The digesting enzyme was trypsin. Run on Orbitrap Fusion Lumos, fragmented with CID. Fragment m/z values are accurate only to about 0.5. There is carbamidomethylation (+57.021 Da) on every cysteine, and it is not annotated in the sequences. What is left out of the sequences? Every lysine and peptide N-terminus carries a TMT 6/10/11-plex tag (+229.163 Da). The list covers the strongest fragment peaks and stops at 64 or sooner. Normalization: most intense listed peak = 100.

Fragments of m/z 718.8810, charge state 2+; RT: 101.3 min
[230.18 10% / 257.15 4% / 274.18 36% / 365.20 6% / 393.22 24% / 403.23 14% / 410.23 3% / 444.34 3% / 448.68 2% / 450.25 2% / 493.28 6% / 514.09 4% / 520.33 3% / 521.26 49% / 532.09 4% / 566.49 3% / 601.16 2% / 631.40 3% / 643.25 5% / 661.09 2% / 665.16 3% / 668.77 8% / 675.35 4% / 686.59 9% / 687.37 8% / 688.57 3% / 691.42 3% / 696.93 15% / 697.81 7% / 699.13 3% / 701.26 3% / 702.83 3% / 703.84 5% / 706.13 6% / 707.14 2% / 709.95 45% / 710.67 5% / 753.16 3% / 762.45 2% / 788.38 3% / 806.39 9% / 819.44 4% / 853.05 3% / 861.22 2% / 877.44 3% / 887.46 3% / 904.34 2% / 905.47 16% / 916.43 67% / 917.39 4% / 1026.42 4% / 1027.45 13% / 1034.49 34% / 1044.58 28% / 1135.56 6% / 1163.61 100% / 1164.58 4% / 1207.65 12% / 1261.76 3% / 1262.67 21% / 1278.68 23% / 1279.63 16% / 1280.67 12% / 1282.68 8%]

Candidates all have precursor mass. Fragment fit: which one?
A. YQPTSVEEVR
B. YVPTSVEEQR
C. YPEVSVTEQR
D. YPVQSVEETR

Answer: A

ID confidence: confident, 99%
Fragment matches: 274.18: y(2); 403.23: y(3); 631.40: y(5); 819.44: y(7); 410.23: y(7)++; 916.43: y(8); 1044.58: y(9); 393.22: b(1); 521.26: b(2); 806.39: b(5); 905.47: b(6); 1034.49: b(7); 1163.61: b(8); 1262.67: b(9); 257.15: y(2)-NH3; 1026.42: y(9)-H2O; 1027.45: y(9)-NH3; 788.38: b(5)-H2O; 887.46: b(6)-H2O; 365.20: a(1); 493.28: a(2); 691.42: a(4); 877.44: a(6); 1135.56: a(8); 709.95: precursor-H2O++; 917.39: y(8) isotope; 1164.58: b(8) isotope